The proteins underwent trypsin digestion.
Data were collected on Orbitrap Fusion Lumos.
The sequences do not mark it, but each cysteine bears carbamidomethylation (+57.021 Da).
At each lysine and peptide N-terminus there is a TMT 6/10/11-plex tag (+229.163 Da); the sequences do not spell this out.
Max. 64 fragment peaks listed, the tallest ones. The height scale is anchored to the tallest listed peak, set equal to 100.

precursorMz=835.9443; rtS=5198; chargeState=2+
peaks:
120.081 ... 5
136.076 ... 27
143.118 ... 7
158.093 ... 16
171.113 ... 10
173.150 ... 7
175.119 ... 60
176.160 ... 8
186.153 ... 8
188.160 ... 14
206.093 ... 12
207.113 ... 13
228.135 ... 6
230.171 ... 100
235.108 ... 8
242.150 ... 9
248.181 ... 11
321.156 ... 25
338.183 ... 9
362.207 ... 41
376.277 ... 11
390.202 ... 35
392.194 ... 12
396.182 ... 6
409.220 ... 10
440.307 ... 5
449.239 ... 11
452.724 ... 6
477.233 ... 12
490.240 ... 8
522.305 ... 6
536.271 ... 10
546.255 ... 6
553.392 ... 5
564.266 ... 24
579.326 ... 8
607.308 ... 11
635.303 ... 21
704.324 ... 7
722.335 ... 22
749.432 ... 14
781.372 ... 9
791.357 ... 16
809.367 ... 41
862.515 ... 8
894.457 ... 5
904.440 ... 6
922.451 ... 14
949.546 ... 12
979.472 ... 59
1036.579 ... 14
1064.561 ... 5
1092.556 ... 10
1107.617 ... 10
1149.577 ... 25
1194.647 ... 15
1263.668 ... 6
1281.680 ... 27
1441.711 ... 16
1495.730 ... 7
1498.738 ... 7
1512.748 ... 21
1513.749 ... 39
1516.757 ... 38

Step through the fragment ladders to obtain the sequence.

Precursor m/z 835.9443, charge 2+, neutral mass 1669.874 Da.

From a start of water plus a proton (19.018), the y ions read from the C-terminal end:
y1 175.119: +156.101 = R
y2 338.183: +163.064 = Y
y3 409.220: +71.037 = A
y4 522.305: +113.085 = L/I
y5 579.326: +57.021 = G
y7 749.432: +170.106 = tentatively A + V, or G + L/I, order unknown
y8 862.515: +113.083 = L/I
y9 949.546: +87.031 = S
y10 1036.579: +87.033 = S
y11 1107.617: +71.038 = A
y12 1194.647: +87.030 = S
y13 1281.680: +87.033 = S
Between the last y ion and the whole peptide (MH+): 389.20 = C(+57.02) with the terminal +229.16

b series, read from the N-terminus, beginning at a proton (1.007):
b1 390.202: +389.195 = C(+57.02) with the terminal +229.16
b2 477.233: +87.031 = S
b3 564.266: +87.033 = S
b4 635.303: +71.037 = A
b5 722.335: +87.032 = S
b6 809.367: +87.032 = S
b7 922.451: +113.084 = L/I
b8 979.472: +57.021 = G
b9 1092.556: +113.084 = L/I
b10 1149.577: +57.021 = G

For the matched peptide, CSSASSLGLGLAYR, the calculated mass is 1669.866 Da. The ladders do not distinguish L from I.

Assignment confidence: confident, 99%
Fragment ions: 230.171 [intact tag] | 175.119 [y1+] | 979.472 [b8+] | 809.367 [b6+] | 362.207 [a1+] | 390.202 [b1+] | 1281.680 [y13+] | 136.076 [imm. Y] | 1149.577 [b10+] | 321.156 [y2-NH3+] | 564.266 [b3+] | 722.335 [b5+] | 635.303 [b4+] | 791.357 [b6-H2O+] | 158.093 [y1-NH3+] | 1194.647 [y12+] | 922.451 [b7+] | 749.432 [y7+] | 1036.579 [y10+] | 207.113 [int AY-CO] | 392.194 [y3-NH3+] | 477.233 [b2+] | 949.546 [y9+] | 607.308 [a4+] | 449.239 [a2+] | 1092.556 [b9+] | 171.113 [int LG] | 409.220 [y3+] | 536.271 [a3+] | 1107.617 [y11+] | 781.372 [a6+] | 338.183 [y2+] | 242.150 [int GLA] | 862.515 [y8+] | 579.326 [y5+] | 235.108 [int AY] | 704.324 [b5-H2O+] | 143.118 [int LG-CO] | 546.255 [b3-H2O+] | 228.135 [int GLG] | 904.440 [b7-H2O+] | 522.305 [y4+] | 1263.668 [y13-H2O+] | 894.457 [a7+] | 1064.561 [a9+]